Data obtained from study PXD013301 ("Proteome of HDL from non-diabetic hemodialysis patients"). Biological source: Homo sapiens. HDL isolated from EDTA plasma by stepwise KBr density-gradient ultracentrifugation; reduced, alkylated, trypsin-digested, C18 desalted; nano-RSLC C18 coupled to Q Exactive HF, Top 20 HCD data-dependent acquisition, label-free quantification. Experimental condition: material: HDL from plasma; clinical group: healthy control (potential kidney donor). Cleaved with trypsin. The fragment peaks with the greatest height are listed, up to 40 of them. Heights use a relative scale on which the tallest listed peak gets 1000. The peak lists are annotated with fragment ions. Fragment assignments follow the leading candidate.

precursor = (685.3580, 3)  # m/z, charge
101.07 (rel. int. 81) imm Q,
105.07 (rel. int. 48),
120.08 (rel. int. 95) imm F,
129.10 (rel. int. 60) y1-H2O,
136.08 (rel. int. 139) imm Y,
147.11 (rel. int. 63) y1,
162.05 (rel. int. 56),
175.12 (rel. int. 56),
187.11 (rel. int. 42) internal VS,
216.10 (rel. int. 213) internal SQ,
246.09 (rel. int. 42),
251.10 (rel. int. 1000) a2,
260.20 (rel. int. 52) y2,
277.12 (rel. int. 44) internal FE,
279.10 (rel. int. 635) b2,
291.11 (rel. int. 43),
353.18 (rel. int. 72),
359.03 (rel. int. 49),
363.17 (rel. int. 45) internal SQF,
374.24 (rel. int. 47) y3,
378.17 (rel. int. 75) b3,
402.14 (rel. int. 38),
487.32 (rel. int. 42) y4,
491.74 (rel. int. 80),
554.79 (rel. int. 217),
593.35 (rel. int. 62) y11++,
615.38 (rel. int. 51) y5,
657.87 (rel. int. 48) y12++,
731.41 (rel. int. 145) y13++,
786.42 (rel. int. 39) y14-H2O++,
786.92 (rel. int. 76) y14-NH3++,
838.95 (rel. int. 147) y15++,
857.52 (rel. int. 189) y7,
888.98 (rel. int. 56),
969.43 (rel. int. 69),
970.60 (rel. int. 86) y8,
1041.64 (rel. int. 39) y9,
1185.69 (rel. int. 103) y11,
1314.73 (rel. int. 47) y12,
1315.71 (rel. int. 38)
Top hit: DYVSQFEGSALGK[Carbamidomethyl]QLNLK
Confidence in the match: 75%
Other contenders: none found
Observed mass: 2053.052 Da